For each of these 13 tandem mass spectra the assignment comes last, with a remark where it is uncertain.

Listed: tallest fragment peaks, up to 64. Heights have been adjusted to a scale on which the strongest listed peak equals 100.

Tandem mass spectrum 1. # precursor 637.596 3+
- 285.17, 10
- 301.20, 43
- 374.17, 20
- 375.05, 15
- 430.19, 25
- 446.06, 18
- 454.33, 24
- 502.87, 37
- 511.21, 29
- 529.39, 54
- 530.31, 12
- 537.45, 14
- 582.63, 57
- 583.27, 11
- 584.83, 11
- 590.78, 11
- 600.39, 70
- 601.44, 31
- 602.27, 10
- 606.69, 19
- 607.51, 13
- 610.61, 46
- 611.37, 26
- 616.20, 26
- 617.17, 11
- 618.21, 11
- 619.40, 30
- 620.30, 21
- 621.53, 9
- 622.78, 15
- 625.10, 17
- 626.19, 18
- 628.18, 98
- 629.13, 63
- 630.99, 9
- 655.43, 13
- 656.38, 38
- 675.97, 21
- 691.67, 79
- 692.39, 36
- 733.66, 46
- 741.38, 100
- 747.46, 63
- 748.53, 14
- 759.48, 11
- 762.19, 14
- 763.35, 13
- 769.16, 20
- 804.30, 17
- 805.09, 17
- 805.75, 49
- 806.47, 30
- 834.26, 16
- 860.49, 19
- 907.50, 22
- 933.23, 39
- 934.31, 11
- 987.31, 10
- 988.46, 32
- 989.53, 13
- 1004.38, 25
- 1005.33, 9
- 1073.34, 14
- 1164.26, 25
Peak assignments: no assignments
Suggested sequence: unassigned

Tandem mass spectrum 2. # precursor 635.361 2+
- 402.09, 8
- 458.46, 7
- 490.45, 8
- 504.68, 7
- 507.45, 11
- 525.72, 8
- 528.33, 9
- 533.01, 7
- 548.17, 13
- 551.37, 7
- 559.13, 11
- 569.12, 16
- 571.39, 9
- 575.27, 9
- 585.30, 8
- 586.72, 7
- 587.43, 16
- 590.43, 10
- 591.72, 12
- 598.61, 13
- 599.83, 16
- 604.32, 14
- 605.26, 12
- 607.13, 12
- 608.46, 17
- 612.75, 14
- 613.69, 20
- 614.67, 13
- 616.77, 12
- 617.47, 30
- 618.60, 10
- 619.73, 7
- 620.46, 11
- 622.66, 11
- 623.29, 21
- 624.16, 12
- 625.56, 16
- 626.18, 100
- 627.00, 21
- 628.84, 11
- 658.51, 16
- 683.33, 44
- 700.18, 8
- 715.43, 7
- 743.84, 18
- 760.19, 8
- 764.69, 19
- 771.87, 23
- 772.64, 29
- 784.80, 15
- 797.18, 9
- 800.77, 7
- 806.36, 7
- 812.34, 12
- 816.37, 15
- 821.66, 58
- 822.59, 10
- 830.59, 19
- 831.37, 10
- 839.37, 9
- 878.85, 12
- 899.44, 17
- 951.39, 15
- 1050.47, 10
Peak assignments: no assignments
Suggested sequence: not identified

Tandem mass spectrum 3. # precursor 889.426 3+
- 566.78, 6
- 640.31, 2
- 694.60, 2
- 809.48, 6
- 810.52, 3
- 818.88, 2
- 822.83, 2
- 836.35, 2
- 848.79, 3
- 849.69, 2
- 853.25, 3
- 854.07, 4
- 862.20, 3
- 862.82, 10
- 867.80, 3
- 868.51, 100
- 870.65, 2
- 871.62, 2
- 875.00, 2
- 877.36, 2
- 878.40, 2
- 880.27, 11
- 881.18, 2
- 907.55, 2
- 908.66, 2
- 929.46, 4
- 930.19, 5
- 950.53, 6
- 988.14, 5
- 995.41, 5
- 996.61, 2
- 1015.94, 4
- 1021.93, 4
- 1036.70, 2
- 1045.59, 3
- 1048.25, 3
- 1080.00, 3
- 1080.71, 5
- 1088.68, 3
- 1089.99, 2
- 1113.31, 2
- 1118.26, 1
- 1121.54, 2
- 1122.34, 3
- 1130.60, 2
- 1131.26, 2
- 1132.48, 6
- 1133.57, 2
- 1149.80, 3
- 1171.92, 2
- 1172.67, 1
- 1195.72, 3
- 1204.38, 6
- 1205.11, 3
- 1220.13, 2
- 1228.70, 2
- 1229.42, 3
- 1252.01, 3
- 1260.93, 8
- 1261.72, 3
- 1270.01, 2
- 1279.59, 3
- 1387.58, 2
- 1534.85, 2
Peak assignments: [(880.27, "y7 or y14^2+"), (1260.93, "b21^2+"), (809.48, "b7"), (1132.48, "y9"), (566.78, "y9^2+"), (995.41, "y8"), (929.46, "y15^2+"), (1080.00, "b18^2+"), (1279.59, "y10"), (810.52, "b7 M+1"), (1133.57, "y9 M+1"), (1387.58, "b12")]
Suggested sequence: LVRPEVDVM[+15.9949]C[+57.0215]TAFHDNEETFLK - 99%
Elemental formula: C116H180N30O38S2
Monoisotopic mass: 2665.2516 Da
Cleavages seen: 6 of 21

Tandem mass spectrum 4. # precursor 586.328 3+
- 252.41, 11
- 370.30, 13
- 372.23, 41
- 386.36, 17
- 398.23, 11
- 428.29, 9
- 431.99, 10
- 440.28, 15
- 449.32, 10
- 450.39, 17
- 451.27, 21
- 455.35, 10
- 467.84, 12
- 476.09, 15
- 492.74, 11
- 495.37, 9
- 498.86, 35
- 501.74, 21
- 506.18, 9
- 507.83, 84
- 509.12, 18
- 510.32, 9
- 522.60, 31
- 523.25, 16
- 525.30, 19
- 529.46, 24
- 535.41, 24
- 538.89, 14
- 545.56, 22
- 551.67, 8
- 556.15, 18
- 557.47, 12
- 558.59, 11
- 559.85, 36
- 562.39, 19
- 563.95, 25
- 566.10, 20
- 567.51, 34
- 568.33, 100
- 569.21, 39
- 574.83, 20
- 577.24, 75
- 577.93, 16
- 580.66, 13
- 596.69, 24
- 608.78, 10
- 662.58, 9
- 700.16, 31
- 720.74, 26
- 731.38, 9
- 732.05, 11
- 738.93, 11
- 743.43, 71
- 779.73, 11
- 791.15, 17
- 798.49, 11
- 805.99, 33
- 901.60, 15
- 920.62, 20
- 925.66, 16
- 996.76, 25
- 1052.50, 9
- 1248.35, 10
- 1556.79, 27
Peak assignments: no assignments
Suggested sequence: not identified

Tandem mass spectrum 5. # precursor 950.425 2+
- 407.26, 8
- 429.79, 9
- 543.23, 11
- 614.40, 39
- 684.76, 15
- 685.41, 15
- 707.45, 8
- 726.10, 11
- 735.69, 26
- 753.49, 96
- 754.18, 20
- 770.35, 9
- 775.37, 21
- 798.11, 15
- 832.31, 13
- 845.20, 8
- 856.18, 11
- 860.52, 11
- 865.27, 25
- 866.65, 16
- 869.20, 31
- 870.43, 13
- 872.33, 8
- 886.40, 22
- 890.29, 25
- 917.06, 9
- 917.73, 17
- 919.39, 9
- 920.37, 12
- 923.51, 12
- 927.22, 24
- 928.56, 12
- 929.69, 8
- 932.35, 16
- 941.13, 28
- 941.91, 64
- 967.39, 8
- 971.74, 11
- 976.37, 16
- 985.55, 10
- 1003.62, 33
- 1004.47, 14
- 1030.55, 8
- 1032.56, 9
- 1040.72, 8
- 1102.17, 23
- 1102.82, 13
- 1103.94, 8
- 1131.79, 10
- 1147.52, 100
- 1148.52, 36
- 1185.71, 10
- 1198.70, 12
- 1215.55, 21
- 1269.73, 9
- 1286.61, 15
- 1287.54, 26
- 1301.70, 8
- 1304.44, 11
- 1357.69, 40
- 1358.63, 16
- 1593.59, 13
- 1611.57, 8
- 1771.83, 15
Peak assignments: no assignments
Suggested sequence: no confident match

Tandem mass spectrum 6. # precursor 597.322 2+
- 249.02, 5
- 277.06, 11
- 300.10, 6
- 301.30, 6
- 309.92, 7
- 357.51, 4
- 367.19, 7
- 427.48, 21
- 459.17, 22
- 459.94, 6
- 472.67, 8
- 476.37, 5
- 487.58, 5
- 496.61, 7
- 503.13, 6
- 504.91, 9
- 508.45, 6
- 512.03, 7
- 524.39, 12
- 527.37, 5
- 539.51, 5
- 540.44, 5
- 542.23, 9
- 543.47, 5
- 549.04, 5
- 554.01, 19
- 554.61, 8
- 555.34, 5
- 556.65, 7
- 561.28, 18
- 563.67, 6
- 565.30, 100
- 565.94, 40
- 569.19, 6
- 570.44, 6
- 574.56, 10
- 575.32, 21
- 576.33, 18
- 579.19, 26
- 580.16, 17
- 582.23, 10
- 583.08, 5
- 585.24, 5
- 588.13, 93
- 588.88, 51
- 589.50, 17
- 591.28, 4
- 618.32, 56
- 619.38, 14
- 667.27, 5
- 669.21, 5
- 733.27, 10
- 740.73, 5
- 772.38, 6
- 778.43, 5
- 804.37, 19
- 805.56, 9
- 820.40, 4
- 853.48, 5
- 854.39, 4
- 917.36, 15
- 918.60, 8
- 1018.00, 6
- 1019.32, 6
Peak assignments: [(588.13, "precursor-H2O^2+"), (618.32, "y5"), (459.17, "y8^2+"), (804.37, "y7"), (917.36, "y8"), (619.38, "y5 M+1"), (277.06, "b2"), (733.27, "y6"), (805.56, "y7 M+1"), (367.19, "y6^2+"), (1019.32, "b9"), (503.13, "y4-H2O"), (249.02, "a2"), (820.40, "b7")]
Suggested sequence: LYLADPM[+15.9949]KAR - 70% / LYLADP[+15.9949]MKAR - 30%

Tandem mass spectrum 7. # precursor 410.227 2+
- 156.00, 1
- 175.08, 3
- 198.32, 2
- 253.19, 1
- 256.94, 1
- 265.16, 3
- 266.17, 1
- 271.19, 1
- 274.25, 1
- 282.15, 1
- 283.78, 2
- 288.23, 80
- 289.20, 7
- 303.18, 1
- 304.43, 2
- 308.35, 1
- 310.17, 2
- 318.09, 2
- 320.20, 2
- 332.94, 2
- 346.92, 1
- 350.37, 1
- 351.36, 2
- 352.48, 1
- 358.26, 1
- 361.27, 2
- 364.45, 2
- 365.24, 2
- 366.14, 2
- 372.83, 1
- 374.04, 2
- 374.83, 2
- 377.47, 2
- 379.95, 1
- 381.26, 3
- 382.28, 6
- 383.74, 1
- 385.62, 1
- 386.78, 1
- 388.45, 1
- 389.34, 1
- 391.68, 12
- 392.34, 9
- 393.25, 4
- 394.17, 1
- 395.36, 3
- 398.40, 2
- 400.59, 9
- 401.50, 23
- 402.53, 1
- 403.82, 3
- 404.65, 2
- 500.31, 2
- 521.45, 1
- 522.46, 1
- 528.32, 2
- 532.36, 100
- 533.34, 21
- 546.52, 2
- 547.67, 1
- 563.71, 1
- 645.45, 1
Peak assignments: [(532.36, "b5"), (288.23, "y2"), (533.34, "b5 M+1"), (175.08, "y1"), (374.83, "y6^2+")]
Suggested sequence: AP[+15.9949]HPLP[+15.9949]R - 30% / APHP[+15.9949]LP[+15.9949]R - 5%

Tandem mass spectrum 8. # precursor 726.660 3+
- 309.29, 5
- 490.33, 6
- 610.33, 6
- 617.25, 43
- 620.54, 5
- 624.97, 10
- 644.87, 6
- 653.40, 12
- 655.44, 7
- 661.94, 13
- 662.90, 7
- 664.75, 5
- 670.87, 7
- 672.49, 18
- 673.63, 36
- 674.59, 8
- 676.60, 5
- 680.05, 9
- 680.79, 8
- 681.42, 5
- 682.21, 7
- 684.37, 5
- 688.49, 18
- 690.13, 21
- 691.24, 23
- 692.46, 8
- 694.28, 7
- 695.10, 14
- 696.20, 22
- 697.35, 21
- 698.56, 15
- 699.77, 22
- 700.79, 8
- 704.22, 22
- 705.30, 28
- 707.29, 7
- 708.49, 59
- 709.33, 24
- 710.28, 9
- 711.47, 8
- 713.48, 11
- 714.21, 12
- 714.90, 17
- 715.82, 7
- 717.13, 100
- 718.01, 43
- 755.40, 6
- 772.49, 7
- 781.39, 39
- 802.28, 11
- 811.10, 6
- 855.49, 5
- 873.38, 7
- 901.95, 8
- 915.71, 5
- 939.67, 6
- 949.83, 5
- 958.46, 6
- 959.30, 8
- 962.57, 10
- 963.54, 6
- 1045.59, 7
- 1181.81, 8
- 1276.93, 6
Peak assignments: no assignments
Suggested sequence: unassigned

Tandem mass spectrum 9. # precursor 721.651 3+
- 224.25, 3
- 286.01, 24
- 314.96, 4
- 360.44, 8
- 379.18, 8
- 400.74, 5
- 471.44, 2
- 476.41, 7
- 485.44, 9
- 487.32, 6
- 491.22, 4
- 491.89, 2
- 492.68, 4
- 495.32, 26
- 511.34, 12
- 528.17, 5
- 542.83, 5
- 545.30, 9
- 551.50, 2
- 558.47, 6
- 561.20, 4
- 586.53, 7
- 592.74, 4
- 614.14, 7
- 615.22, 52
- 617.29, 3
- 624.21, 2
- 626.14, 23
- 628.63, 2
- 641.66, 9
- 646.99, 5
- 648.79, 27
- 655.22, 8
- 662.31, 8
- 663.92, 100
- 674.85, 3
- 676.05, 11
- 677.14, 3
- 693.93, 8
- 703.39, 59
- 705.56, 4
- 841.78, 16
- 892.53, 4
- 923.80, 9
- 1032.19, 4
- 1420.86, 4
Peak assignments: no assignments
Suggested sequence: no reliable match

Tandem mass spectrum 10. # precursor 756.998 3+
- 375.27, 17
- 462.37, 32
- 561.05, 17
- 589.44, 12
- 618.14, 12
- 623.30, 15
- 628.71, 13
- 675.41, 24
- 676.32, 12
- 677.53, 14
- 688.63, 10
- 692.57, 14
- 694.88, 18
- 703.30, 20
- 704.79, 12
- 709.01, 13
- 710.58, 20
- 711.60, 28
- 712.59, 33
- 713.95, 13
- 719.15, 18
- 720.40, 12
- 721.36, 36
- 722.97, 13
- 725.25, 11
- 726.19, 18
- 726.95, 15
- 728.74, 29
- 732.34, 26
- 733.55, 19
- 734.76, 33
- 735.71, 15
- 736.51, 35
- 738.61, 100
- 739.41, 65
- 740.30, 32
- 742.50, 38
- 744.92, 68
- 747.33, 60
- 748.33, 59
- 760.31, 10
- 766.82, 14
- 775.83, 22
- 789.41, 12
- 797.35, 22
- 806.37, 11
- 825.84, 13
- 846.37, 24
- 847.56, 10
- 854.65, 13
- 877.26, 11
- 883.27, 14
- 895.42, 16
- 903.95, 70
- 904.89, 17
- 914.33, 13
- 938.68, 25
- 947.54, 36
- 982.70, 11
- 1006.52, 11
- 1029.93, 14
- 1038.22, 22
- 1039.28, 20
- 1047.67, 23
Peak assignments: no assignments
Suggested sequence: not identified

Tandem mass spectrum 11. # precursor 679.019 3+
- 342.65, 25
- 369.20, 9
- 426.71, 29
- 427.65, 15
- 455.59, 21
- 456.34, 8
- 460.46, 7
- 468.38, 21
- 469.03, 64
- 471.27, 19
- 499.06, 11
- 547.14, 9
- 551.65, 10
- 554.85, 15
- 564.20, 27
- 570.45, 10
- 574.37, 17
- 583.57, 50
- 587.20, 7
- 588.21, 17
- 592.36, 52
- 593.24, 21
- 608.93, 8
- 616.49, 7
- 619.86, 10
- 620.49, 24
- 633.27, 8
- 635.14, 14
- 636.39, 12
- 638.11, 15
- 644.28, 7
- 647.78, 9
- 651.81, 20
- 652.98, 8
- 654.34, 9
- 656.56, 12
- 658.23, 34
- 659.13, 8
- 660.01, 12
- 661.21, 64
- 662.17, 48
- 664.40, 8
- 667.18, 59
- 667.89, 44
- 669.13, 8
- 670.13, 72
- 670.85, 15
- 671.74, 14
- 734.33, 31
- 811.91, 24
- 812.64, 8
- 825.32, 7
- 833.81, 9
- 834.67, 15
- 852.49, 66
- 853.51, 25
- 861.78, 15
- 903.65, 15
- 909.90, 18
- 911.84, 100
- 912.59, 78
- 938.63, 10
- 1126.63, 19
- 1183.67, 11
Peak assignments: [(911.84, "y18^2+"), (852.49, "y8"), (592.36, "b12^2+"), (583.57, "b12-H2O^2+"), (734.33, "y15^2+"), (426.71, "y8^2+"), (564.20, "b11^2+"), (853.51, "y8 M+1"), (811.91, "y16^2+"), (1126.63, "b11"), (554.85, "b11-H2O^2+"), (1183.67, "b12"), (938.63, "b9"), (369.20, "y3"), (833.81, "b17^2+"), (587.20, "y5")]
Suggested sequence: IVAERPGTNSTGPAPM[+15.9949]APPR - 80% / IVAERPGTNSTGP[+15.9949]APMAPPR - 5%

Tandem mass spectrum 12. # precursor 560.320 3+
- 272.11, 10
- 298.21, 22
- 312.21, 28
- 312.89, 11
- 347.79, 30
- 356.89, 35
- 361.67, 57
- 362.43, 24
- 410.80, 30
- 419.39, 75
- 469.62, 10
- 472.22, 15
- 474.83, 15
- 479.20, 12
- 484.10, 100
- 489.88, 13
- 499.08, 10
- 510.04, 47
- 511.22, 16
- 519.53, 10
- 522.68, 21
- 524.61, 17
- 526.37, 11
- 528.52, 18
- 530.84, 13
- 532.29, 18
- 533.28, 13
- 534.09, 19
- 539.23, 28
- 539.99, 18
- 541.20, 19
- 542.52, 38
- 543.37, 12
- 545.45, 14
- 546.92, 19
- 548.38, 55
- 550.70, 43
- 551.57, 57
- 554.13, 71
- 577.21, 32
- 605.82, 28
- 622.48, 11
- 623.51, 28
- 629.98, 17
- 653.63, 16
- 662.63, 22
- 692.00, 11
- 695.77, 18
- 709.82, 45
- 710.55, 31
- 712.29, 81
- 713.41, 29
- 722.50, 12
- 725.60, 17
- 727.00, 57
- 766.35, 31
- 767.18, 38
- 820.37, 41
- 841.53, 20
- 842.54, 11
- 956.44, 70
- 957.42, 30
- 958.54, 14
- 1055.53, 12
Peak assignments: [(484.10, "b9^2+"), (712.29, "y6"), (820.37, "b8"), (767.18, "b14^2+"), (356.89, "y6^2+"), (710.55, "b13^2+"), (410.80, "b8^2+"), (713.41, "y6 M+1"), (605.82, "b11^2+"), (541.20, "b10^2+")]
Suggested sequence: KPPSVTPIFLEPP[+15.9949]P[+15.9949]K - 15% / KPPSVTPIFLEP[+15.9949]PP[+15.9949]K - 15% / KPPSVTPIFLEP[+15.9949]P[+15.9949]PK - 10%

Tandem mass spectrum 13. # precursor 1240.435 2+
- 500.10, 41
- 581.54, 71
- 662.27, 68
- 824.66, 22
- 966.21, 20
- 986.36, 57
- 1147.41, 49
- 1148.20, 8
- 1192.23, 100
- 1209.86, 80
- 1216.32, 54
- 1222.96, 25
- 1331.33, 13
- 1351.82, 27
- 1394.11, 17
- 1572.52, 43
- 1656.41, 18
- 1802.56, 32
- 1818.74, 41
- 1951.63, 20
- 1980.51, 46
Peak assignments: no assignments
Suggested sequence: no confident match

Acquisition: organism=Homo sapiens. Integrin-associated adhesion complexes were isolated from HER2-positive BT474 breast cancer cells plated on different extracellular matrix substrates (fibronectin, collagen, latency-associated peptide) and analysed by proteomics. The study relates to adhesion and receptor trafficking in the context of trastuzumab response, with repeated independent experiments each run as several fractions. Data acquired on LTQ FT. Fragment m/z values are accurate only to about 0.5.